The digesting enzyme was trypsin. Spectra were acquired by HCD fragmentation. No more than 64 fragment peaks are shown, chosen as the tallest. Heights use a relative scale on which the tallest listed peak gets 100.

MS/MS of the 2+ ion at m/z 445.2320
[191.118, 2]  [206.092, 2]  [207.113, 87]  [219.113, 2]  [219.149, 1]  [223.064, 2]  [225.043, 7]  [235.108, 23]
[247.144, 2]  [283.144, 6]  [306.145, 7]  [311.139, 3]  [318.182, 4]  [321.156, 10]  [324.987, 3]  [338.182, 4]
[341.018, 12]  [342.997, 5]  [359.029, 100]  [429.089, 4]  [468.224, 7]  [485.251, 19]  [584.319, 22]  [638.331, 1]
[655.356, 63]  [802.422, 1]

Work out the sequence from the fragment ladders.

Precursor m/z 445.2320 at 2+ works out to 888.449 Da neutral mass.

From a start of water plus a proton (19.018), the y ions read from the C-terminal end:
y2 338.182: +319.164 = possibly R + Y
y3 485.251: +147.069 = F
y4 584.319: +99.068 = V
y5 655.356: +71.037 = A
y6 802.422: +147.066 = F
Gap between the last y ion and the whole peptide (MH+): 87.03 = S

The b series is read from the N-terminus and starts from a proton (1.007):
b2 235.108: +234.101 = possibly A + Y, or F + S, or H + P
b3 306.145: +71.037 = A

What the steps support is SFAVF[319.164]; they leave the rest open.

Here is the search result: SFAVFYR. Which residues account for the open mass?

The gap of 319.164 is YR, calculated 319.164.
The whole peptide comes to 888.449 Da, against 888.449 measured.

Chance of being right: 0.99
Peak labels:
m/z 191.118: int FA-CO
m/z 207.113: a2
m/z 219.113: int FA
m/z 219.149: int VF-CO
m/z 235.108: b2
m/z 247.144: int VF
m/z 283.144: int FY-CO
m/z 306.145: b3
m/z 311.139: int FY
m/z 318.182: int FAV
m/z 321.156: y2-NH3
m/z 338.182: y2
m/z 468.224: y3-NH3
m/z 485.251: y3
m/z 584.319: y4
m/z 638.331: y5-NH3
m/z 655.356: y5
m/z 802.422: y6